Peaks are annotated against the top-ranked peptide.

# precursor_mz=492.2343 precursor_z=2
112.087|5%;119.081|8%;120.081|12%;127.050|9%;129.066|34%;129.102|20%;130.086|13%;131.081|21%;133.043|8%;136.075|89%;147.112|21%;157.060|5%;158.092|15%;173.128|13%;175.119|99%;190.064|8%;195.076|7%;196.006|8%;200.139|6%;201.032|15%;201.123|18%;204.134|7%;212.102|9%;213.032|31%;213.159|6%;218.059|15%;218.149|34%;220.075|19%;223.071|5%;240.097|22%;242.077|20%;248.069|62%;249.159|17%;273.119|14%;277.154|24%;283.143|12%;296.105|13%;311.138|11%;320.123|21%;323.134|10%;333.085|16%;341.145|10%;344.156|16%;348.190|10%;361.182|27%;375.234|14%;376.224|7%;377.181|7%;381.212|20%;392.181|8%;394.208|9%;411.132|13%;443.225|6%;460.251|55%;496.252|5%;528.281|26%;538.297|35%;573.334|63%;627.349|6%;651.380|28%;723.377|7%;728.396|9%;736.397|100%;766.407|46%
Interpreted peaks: {"y1 +R": 175.12, "y3 +VT": 375.23, "y4 +Y": 538.30, "y5 +L": 651.38, "y6 +D": 766.41, "b2 +GC[Carbamidomethyl]": 218.06, "b3 +D": 333.09, "y1-17": 158.09, "a2": 190.06, "internal LYV": 376.22, "internal DLY": 392.18, "imm R-17": 112.09, "imm C(cam)": 133.04, "imm Y": 136.08}
Ranked matches:
1) GC[Carbamidomethyl]DLYVTR, good
Modifications: carbamidomethylation on C2; Chemical formula: C41H66N12O14S; Cleavages seen: 5 of 7

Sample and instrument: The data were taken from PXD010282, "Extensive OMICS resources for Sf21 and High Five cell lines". Species listed for the study: Spodoptera frugiperda and Trichoplusia ni. Recorded for this sample: strain: Sf21; material: cells; extract: tryptic peptides, high pH reversed-phase prefractionated; method: MaxQuant Andromeda peak list, HCD FTMS. The digestion used trypsin. Fragment m/z values are singly charged equivalents where a charge could be assigned, and as recorded otherwise.